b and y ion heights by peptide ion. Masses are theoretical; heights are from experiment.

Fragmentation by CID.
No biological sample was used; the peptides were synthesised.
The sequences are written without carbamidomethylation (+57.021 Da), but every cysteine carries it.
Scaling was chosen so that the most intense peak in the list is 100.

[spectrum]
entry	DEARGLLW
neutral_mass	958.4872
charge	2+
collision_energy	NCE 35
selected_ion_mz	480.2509
755.405 = 100 b7
715.425 = 12 y6
644.388 = 3 y5
642.321 = 27 b6
472.215 = 3 b4
378.206 = 2 b7++
318.181 = 25 y2
316.114 = 1 b3
245.077 = 6 b2
205.097 = 43 y1

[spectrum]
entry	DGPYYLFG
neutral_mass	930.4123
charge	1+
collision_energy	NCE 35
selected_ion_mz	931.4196
856.388 = 100 b7
816.393 = 2 y7
759.371 = 8 y6
709.319 = 85 b6
596.235 = 26 b5
499.255 = 3 y4
433.172 = 1 b4

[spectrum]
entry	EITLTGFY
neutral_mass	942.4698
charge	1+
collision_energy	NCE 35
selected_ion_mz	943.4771
762.403 = 100 b7
701.350 = 5 y6
615.335 = 4 b6
600.303 = 4 y5
558.313 = 4 b5
487.219 = 4 y4
344.182 = 1 b3

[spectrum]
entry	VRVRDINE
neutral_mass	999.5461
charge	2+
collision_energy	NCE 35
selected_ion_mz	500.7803
853.500 = 3 b7
745.384 = 8 y6
646.315 = 2 y5
626.373 = 12 b5
511.346 = 2 b4
490.214 = 1 y4
451.246 = 6 y7++
427.254 = 43 b7++
375.187 = 4 y3
373.196 = 1 y6++
370.232 = 4 b6++
355.245 = 2 b3
313.690 = 100 b5++
262.103 = 4 y2
256.177 = 11 b2

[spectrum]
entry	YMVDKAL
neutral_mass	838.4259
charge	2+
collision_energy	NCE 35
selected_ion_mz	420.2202
708.339 = 7 b6
676.370 = 6 y6
637.301 = 2 b5
545.329 = 100 y5
446.261 = 13 y4
394.180 = 7 b3
354.673 = 5 b6++
338.689 = 1 y6++
331.234 = 1 y3
295.111 = 39 b2
273.168 = 2 y5++
132.102 = 2 y1

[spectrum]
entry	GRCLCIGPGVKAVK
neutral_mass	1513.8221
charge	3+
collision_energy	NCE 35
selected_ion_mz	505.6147
1070.523 = 2 b10
868.561 = 4 y9
817.381 = 16 b7
760.359 = 16 b6
755.477 = 37 y8
729.408 = 2 y13++
698.456 = 37 y7
684.866 = 19 b13++
651.357 = 6 y12++
647.275 = 34 b5
635.331 = 23 b12++
601.403 = 8 y6
599.813 = 2 b11++
544.382 = 4 y5
535.765 = 3 b10++
514.800 = 4 y10++
487.245 = 100 b4
486.231 = 67 b9++
457.720 = 5 b8++
445.313 = 6 y4
434.784 = 12 y9++
409.194 = 15 b7++
380.683 = 4 b6++
378.242 = 35 y8++
374.160 = 6 b3
349.732 = 22 y7++
324.141 = 10 b5++
317.218 = 2 y3
301.205 = 3 y6++
272.694 = 2 y5++
246.181 = 4 y2
244.126 = 4 b4++
159.113 = 1 y3++
147.113 = 4 y1

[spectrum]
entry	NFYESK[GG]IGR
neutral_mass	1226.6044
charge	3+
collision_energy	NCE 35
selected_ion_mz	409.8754
674.394 = 3 y5
641.257 = 1 b5
557.288 = 17 y8++
554.225 = 4 b4
498.743 = 2 b7++
483.754 = 100 y7++
442.201 = 2 b6++
425.182 = 5 b3
402.222 = 3 y6++
345.224 = 23 y3
337.701 = 8 y5++
294.185 = 4 y4++
262.119 = 14 b2
232.140 = 16 y2
175.119 = 3 y1
173.116 = 1 y3++

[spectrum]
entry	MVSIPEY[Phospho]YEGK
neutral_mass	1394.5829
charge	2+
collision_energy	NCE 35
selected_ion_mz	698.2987
1192.463 = 1 b9
1165.481 = 15 y9
1078.449 = 6 y8
965.365 = 100 y7
583.244 = 2 y9++
539.728 = 2 y8++
483.186 = 12 y7++
431.232 = 6 b4
318.148 = 5 b3
231.116 = 5 b2

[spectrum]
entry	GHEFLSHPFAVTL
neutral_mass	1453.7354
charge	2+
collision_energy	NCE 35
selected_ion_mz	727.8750
1260.662 = 5 y11
1222.600 = 20 b11
1131.620 = 6 y10
1123.532 = 7 b10
1052.495 = 4 b9
984.551 = 3 y9
905.426 = 5 b8
871.467 = 6 y8
808.374 = 12 b7
784.435 = 3 y7
699.364 = 7 y12++
671.315 = 12 b6
662.328 = 100 b12++
647.376 = 13 y6
630.835 = 3 y11++
611.804 = 82 b11++
584.283 = 8 b5
566.313 = 1 y10++
562.270 = 14 b10++
550.324 = 2 y5
526.751 = 5 b9++
471.199 = 3 b4
392.721 = 4 y7++
332.218 = 1 y3
324.130 = 4 b3
233.150 = 5 y2